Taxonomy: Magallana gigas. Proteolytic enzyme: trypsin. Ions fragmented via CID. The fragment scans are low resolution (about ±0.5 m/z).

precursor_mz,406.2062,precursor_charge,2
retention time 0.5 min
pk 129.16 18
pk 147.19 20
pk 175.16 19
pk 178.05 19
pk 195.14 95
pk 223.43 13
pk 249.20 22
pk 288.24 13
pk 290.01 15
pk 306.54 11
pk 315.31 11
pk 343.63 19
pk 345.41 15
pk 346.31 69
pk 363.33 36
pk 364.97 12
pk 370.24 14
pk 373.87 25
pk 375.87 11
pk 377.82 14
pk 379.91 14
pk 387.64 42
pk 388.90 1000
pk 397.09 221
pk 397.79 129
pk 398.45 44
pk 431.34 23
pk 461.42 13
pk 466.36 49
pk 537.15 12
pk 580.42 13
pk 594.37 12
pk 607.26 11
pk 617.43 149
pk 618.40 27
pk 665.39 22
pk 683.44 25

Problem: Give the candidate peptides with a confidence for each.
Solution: GHGVDAQK
Est. probability: 0.99

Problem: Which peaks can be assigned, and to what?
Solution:
* 147.19 = y1
* 195.14 = b2
* 346.31 = y3
* 397.09 = prec-H2O++
* 466.36 = b5
* 617.43 = y6
* 618.40 = y6 iso1
* 665.39 = b7

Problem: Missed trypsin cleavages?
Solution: No site was missed.